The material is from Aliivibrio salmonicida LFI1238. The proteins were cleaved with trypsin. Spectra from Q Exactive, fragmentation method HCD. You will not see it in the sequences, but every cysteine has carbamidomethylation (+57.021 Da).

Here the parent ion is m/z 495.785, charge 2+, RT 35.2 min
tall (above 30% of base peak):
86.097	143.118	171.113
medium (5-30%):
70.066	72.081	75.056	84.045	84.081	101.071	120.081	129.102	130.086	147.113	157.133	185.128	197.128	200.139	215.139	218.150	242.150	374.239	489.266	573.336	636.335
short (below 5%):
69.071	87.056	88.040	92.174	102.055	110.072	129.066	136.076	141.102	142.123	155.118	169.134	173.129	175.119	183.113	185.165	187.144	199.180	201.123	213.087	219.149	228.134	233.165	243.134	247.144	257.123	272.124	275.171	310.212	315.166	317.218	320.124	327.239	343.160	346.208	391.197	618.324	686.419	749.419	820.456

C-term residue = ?
K (lysine).

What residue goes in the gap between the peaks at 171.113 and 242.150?
Measured gap 71.037 versus residue mass 71.037: a match to alanine (A).

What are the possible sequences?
{"GIALFN[Deamidated]GVAK": 0.99}

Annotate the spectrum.
147.113: y1, 218.150: y2, 317.218: y3, 374.239: y4, 489.266: y5, 636.335: y6, 749.419: y7, 820.456: y8, 171.113: b2, 242.150: b3, 129.102: y1-H2O, 130.086: y1-NH3, 200.139: y2-H2O, 201.123: y2-NH3, 143.118: a2, 157.133: int(IA-CO), 185.128: int(IA), 228.134: int(GVA), 272.124: int(N[Deamidated]GV), 320.124: int(FN[Deamidated]G), 343.160: int(N[Deamidated]GVA), 72.081: imm(V), 84.081: imm(K-NH3), 86.097: imm(L/I), 120.081: imm(F)

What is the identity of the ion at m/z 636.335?
mz=636.335; ion=y6; description=the last 6 residues (FNGVAK), charge 1+

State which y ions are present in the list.
y1, y2, y3, y4, y5, y6, y7 and y8.